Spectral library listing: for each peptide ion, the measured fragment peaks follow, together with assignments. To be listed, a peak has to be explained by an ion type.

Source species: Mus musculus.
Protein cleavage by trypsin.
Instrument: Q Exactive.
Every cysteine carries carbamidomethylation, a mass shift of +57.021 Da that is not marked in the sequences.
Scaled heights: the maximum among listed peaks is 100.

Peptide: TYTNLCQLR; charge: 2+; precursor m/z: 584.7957
84.045 5 immonium Q-NH3
86.097 35 immonium L/I
87.056 16 immonium N
101.071 14 immonium Q
133.043 3 immonium C(cam)
136.076 33 immonium Y
158.093 3 y1-NH3+
175.119 24 y1+
216.098 13 int(TN)
237.124 100 a2+
265.118 18 b2+
416.261 3 y3+
576.291 25 y4+
689.374 11 y5+
803.415 13 y6+
904.470 45 y7+
How sure: 0.99

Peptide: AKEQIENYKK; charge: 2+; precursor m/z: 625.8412
101.071 3 immonium Q
102.056 2 immonium E
129.103 100 y1-H2O+
130.087 7 y1-NH3+
136.076 5 immonium Y
147.113 11 y1+
183.113 3 b2-NH3+
200.140 13 b2+
275.208 5 y2+
311.172 3 b3-H2O+
329.182 6 b3+
357.178 3 int(IEN)
438.272 3 y3+
552.315 4 y4+
590.325 4 y9++
681.360 5 y5+
794.441 5 y6+
905.468 3 y7-NH3+
922.499 5 y7+
1051.542 11 y8+
How sure: 0.99

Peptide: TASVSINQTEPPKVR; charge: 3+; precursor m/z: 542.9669
145.097 79 a2+
159.113 21 int(SV-CO)
173.092 40 b2+
173.129 18 int(SI-CO)
175.119 14 y1+
187.108 16 int(SV)
201.123 9 int(SI)
242.114 14 b3-H2O+
243.109 14 int(NQ)
256.129 8 int(SVS-H2O)
258.146 5 int(ASV)
260.124 6 b3+
274.140 5 int(SVS)
298.697 9 y5++
534.792 15 y9++
596.388 100 y5+
626.341 5 y11-NH3++
634.854 8 y11++
725.432 8 y6+
826.485 27 y7+
954.543 17 y8+
1068.584 15 y9+
How sure: 0.99

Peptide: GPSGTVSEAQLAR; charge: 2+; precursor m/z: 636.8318
127.087 75 a2+
155.082 55 b2+
159.113 18 int(VS-CO)
175.119 26 y1+
185.092 9 int(PS)
187.108 12 int(VS)
224.103 16 b3-H2O+
242.114 25 b3+
246.156 9 y2+
281.125 9 b4-H2O+
299.136 10 b4+
359.240 6 y3+
382.172 15 b5-H2O+
481.240 13 b6-H2O+
487.300 8 y4+
558.334 26 y5+
627.825 7 p-H2O++
687.379 19 y6+
774.412 100 y7+
873.479 53 y8+
974.528 21 y9+
1031.550 31 y10+
1100.561 7 y11-H2O+
1118.582 36 y11+
How sure: 0.99